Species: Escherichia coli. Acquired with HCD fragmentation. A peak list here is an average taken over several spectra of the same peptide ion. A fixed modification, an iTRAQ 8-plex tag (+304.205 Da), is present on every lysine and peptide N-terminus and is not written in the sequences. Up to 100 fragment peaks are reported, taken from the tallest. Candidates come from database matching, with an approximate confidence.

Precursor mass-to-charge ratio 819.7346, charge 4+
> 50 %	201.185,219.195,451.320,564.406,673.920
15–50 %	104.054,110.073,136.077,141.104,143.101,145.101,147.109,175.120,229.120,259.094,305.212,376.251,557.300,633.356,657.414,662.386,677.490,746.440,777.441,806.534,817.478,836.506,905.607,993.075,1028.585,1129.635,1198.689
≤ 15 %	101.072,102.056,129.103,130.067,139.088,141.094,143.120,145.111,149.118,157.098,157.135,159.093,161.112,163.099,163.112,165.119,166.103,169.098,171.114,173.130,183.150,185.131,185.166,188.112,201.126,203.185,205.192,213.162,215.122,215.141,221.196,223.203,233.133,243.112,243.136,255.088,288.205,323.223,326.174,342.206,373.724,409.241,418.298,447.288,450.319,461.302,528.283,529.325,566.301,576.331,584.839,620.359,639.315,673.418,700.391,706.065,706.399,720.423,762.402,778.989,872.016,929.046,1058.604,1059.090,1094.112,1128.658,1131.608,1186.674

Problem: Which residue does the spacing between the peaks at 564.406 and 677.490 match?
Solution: With a residue mass of 113.084, leucine or isoleucine (L/I) matches the gap of 113.084.

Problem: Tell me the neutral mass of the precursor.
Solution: 3274.909 Da = 4 × (m/z − 1.00728).

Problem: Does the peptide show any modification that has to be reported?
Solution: No, none to report.

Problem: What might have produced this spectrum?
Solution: AAEGIAPKPLDANQMAALVELLK (very strong)

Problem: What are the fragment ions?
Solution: 451.32 = y1, 564.41 = y2, 677.49 = y3, 806.53 = y4, 905.61 = y5, 376.25 = b1, 447.29 = b2, 576.33 = b3, 633.36 = b4, 746.44 = b5, 817.48 = b6, 673.92 = b8²⁺, 778.99 = b10²⁺, 836.51 = b11²⁺, 872.02 = b12²⁺, 929.05 = b13²⁺, 993.08 = b14²⁺, 1058.60 = b15²⁺, 1094.11 = b16²⁺, 1129.64 = b17²⁺, 326.17 = internal-PLD, 342.21 = internal-LVE, 639.32 = internal-PLDANQ, 101.07 = immonium Q, 102.06 = immonium E, 104.05 = immonium M, 305.21 = intact tag, 1059.09 = b15²⁺ M+1

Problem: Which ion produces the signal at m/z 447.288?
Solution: That's b2 at m/z 447.288, in other words the first 2 residues (AA), charge 1+.

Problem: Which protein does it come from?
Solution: Aconitate hydratase B (acnB, P36683), residues 13 to 35.

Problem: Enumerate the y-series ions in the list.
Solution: y1, y2, y3, y4 and y5.

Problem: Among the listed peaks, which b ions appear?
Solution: b1, b2, b3, b4, b5, b6, b8, b10, b11, b12, b13, b14, b15, b16 and b17.